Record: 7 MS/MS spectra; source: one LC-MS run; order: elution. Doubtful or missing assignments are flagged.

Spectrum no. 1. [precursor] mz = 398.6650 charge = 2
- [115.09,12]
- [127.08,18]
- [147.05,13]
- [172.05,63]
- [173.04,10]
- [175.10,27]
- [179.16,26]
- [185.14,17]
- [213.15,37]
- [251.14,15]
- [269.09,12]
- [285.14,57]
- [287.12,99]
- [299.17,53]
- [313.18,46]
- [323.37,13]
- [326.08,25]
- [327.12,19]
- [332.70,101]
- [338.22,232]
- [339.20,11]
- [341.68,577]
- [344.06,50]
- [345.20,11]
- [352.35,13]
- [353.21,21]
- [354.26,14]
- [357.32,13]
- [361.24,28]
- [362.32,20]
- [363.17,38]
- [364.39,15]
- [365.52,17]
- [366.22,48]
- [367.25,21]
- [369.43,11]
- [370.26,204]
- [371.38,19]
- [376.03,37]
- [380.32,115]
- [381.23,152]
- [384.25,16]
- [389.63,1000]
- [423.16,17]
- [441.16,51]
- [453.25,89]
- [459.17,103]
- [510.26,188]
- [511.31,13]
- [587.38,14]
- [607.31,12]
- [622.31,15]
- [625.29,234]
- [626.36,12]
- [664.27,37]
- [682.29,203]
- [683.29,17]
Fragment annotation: y(1)+ (175.10), y(2)+ (338.22), y(3)+ (453.25), y(4)+ (510.26), y(5)+ (625.29), y(5)++ (313.18), y(6)+ (682.29), y(6)++ (341.68), y(7)++ (370.26), b(3)+ (172.05), b(4)+ (287.12), b(5)+ (344.06), b(6)+ (459.17), y(6)-H2O+ (664.27), y(6)-H2O++ (332.70), b(5)-H2O+ (326.08), b(6)-H2O+ (441.16), precursor-H2O++ (389.63), y(4)+ M+1 (511.31), y(5)+ M+1 (626.36), y(6)+ M+1 (683.29)
Ranking:
#1 GGGN(deam)GDYR (99%)
From protein: Ferredoxin/flavodoxin oxidoreductase,alpha subunit (CD630_01160, Q18CK8)
Order taken from the database: none

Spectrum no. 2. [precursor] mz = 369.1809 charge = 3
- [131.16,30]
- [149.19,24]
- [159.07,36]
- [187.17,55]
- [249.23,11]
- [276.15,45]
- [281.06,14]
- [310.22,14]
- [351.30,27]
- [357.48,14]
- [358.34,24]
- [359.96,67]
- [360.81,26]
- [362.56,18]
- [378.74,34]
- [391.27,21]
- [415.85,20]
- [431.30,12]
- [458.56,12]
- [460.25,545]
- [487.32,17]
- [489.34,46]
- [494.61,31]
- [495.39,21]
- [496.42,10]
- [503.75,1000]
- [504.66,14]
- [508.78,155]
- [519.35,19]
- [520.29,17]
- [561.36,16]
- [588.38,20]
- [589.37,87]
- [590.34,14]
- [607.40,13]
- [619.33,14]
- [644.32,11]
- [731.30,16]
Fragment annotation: y(2)+ (276.15), y(3)+ (391.27), y(5)+ (619.33), y(6)++ (378.74), y(7)++ (460.25), y(8)++ (503.75), b(2)+ (187.17), b(4)+ (487.32), b(6)++ (358.34), a(2)+ (159.07)
Ranking:
#1 VSYHVEN(deam)TR (99%)
From protein: DNA-directed RNA polymerase subunit alpha (rpoA, Q18CI5)
Order taken from the database: V5-E6, T8-R9

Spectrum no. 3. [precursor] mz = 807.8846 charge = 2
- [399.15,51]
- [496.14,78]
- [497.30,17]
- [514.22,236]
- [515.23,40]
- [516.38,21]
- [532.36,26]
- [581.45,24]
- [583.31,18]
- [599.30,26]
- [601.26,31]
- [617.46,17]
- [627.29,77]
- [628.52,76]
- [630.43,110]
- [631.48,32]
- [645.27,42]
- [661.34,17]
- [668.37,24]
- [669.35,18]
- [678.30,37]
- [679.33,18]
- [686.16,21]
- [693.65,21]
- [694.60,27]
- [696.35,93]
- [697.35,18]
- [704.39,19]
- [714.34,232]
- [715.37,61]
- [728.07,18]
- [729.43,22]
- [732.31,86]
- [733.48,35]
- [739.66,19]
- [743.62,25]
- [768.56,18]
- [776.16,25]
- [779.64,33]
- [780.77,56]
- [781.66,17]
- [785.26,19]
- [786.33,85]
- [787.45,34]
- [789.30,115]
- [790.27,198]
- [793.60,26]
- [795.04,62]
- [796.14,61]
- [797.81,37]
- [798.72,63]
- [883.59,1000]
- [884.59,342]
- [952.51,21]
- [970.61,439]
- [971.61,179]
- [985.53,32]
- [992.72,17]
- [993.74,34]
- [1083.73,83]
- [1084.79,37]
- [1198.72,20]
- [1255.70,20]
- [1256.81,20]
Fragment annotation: y(4)+ (516.38), y(5)+ (630.43), y(6)+ (729.43), y(7)+ (786.33), y(8)+ (883.59), y(9)+ (970.61), y(10)+ (1083.73), y(14)++ (743.62), b(5)+ (532.36), b(6)+ (645.27), b(7)+ (732.31), b(10)+ (985.53), y(9)-H2O+ (952.51), b(4)-H2O+ (399.15), b(5)-H2O+ (514.22), b(6)-H2O+ (627.29), b(7)-H2O+ (714.34), y(5)+ M+1 (631.48), b(7)+ M+1 (733.48), y(7)+ M+1 (787.45), y(8)+ M+1 (884.59), y(9)+ M+1 (971.61), y(10)+ M+1 (1084.79)
Ranking:
#1 EN(deam)GDDLSPGVNELVR (95%)
From protein: DNA-directed RNA polymerase subunit beta (rpoB, Q18CF1)
Order taken from the database: N2-D5, E12-R15

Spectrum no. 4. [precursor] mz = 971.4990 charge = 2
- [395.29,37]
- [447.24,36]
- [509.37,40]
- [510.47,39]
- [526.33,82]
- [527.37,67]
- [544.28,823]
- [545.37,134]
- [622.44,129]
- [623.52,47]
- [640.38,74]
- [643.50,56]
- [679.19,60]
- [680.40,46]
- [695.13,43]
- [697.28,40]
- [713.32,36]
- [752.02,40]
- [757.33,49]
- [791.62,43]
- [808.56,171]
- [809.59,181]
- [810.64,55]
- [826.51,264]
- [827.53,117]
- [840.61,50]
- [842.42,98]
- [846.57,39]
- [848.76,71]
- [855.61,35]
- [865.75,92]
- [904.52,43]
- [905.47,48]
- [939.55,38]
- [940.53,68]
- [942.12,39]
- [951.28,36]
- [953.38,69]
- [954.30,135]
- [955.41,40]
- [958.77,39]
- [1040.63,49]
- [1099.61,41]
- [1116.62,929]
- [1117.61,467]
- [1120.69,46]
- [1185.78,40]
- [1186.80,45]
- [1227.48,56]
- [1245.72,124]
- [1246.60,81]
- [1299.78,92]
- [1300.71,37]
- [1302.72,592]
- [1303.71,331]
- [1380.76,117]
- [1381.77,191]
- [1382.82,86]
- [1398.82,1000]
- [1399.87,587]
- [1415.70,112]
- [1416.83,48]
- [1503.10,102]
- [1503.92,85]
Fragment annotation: y(4)+ (447.24), y(5)+ (544.28), y(6)+ (643.50), y(7)+ (757.33), y(8)+ (904.52), y(10)+ (1116.62), y(11)+ (1245.72), y(12)+ (1302.72), y(13)+ (1415.70), y(14)++ (752.02), y(16)++ (865.75), b(6)+ (640.38), b(8)+ (826.51), b(11)+ (1185.78), b(12)+ (1299.78), b(13)+ (1398.82), y(5)-H2O+ (526.33), y(10)-NH3+ (1099.61), b(5)-H2O+ (509.37), b(6)-H2O+ (622.44), b(8)-H2O+ (808.56), b(8)-NH3+ (809.59), b(13)-H2O+ (1380.76), b(13)-NH3+ (1381.77), y(5)+ M+1 (545.37), b(8)-NH3+ M+1 (810.64), b(8)+ M+1 (827.53), y(10)+ M+1 (1117.61), y(11)+ M+1 (1246.60), b(12)+ M+1 (1300.71), y(12)+ M+1 (1303.71), b(13)-NH3+ M+1 (1382.82), b(13)+ M+1 (1399.87), y(13)+ M+1 (1416.83)
Ranking:
#1 VINLSIGEPDFNVPNN(deam)AK (50%)
#2 VINLSIGEPDFNVPN(deam)NAK (45%)
Localization is not certain.
From protein: Aminotransferase (aspC, Q18CJ7)

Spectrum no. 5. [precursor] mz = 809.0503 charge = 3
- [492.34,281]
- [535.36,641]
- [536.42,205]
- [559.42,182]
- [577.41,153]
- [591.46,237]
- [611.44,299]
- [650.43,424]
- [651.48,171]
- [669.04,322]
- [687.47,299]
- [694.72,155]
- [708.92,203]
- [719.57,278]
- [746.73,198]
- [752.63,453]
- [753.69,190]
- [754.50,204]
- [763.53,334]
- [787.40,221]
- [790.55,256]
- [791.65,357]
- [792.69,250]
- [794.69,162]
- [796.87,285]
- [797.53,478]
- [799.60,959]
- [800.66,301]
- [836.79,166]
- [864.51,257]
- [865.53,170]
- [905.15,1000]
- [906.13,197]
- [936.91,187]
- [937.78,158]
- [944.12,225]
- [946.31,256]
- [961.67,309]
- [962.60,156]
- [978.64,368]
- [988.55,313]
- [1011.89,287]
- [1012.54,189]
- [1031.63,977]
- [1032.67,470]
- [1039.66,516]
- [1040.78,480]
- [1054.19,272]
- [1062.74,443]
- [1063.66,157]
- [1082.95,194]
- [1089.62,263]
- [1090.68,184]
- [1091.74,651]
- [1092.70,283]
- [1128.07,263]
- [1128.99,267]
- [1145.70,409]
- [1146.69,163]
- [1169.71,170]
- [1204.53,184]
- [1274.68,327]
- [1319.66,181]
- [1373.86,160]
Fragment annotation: y(5)+ (535.36), y(6)+ (650.43), y(7)+ (763.53), y(8)+ (864.51), y(9)+ (978.64), y(11)++ (611.44), y(12)++ (669.04), y(13)++ (719.57), y(15)++ (836.79), y(16)++ (905.15), y(17)++ (961.67), y(19)++ (1062.74), y(20)++ (1128.07), y(20)+++ (752.63), b(7)+ (754.50), b(9)+ (988.55), b(10)+ (1089.62), b(12)+ (1319.66), b(17)++ (946.31), b(20)++ (1091.74), y(5)+ M+1 (536.42), y(6)+ M+1 (651.48), y(8)+ M+1 (865.53), b(10)+ M+1 (1090.68)
Ranking:
#1 GLMTTIHAYTN(deam)DQNTLDGPHPK (75%)
#2 GLMTTIHAYTNDQN(deam)TLDGPHPK (10%)
#3 GLMTTIHAYTNDQ(deam)NTLDGPHPK (10%)
Localization is not certain.
From protein: Glyceraldehyde-3-phosphate dehydrogenase (gapA, Q181T9)

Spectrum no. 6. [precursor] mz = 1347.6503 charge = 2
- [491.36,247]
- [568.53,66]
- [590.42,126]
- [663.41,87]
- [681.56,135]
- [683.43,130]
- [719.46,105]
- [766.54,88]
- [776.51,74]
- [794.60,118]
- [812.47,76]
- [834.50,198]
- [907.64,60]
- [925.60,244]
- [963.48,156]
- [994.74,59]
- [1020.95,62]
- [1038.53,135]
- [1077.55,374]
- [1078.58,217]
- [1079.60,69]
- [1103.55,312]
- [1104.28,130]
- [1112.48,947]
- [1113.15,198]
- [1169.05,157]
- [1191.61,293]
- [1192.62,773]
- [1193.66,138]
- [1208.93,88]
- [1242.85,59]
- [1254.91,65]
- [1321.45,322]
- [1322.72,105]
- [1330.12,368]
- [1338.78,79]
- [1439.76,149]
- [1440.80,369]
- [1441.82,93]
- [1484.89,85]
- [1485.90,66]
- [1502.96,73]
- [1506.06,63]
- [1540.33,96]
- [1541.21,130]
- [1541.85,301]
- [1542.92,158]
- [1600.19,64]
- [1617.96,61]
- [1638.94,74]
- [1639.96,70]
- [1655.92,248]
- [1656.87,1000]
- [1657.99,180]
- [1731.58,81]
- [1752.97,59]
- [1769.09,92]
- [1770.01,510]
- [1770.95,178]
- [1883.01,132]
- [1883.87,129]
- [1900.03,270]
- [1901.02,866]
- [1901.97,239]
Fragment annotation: y(4)+ (491.36), y(5)+ (590.42), y(6)+ (719.46), y(7)+ (834.50), y(8)+ (963.48), y(9)+ (1077.55), y(10)+ (1192.62), y(12)+ (1440.80), y(13)+ (1541.85), y(14)+ (1656.87), y(15)+ (1770.01), y(16)+ (1901.02), y(19)++ (1112.48), y(20)++ (1169.05), b(5)+ (568.53), b(6)+ (681.56), b(7)+ (794.60), b(8)+ (925.60), b(9)+ (1038.53), b(11)+ (1254.91), b(13)+ (1502.96), b(14)+ (1617.96), y(11)-NH3+ (1322.72), y(14)-H2O+ (1638.94), y(15)-NH3+ (1752.97), y(16)-H2O+ (1883.01), b(6)-H2O+ (663.41), b(7)-H2O+ (776.51), b(8)-H2O+ (907.64), b(13)-H2O+ (1484.89), a(7)+ (766.54), y(9)+ M+1 (1078.58), y(10)+ M+1 (1193.66), y(12)+ M+1 (1441.82), b(13)-H2O+ M+1 (1485.90), y(13)+ M+1 (1542.92), y(14)-H2O+ M+1 (1639.96), y(14)+ M+1 (1657.99), y(15)+ M+1 (1770.95), y(16)-H2O+ M+1 (1883.87), y(16)+ M+1 (1901.97)
Ranking:
#1 ELDIPLIMIDTTFN(deam)NEDEVTQSR (80%)
#2 ELDIPLIMIDTTFNN(deam)EDEVTQSR (15%)
Localization is not certain.

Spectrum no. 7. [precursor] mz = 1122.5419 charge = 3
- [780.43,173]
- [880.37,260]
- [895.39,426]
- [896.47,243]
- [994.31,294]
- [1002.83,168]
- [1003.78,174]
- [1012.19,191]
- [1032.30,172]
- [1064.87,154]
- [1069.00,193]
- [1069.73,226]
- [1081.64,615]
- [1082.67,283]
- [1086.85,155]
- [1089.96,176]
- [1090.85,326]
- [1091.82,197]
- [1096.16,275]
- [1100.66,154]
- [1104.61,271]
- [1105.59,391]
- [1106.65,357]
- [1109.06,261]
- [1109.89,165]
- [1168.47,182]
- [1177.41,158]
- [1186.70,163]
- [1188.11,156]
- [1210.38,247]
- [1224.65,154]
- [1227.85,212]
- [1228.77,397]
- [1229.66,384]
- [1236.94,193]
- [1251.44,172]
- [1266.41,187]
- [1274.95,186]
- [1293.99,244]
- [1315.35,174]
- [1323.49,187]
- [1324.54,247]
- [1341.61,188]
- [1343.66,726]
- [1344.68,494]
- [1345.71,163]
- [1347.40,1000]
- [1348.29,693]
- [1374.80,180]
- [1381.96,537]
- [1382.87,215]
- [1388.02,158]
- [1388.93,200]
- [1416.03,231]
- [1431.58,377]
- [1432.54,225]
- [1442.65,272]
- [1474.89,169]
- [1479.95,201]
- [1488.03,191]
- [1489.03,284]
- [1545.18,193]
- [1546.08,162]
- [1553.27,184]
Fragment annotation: y(6)+ (780.43), y(7)+ (895.39), y(8)+ (994.31), y(9)+ (1081.64), y(10)+ (1228.77), y(11)+ (1343.66), y(12)+ (1442.65), y(18)++ (1032.30), y(19)++ (1096.16), y(21)++ (1210.38), y(23)++ (1324.54), y(24)++ (1381.96), y(25)++ (1431.58), b(18)++ (1012.19), b(19)++ (1069.73), b(21)++ (1186.70), b(23)++ (1293.99), b(26)++ (1489.03), b(27)++ (1553.27), y(7)+ M+1 (896.47), y(9)+ M+1 (1082.67), y(10)+ M+1 (1229.66), y(11)+ M+1 (1344.68)
Ranking:
#1 LYNLVN(deam)TQLDKLGDGDYVDFSVDYNLENK (70%)
#2 LYN(deam)LVNTQLDKLGDGDYVDFSVDYNLENK (10%)
#3 LYNLVNTQ(deam)LDKLGDGDYVDFSVDYNLENK (5%)
Localization is not certain.
From protein: Precursor of the S-layer proteins (slpA, Q183M8)

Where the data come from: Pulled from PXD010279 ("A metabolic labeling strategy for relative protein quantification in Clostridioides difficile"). The sample was obtained from Clostridioides difficile 630. The protease here was trypsin. Instrument used: LTQ Orbitrap Velos. Fragmentation used: CID. Expect fragment mass errors of up to 0.5 m/z.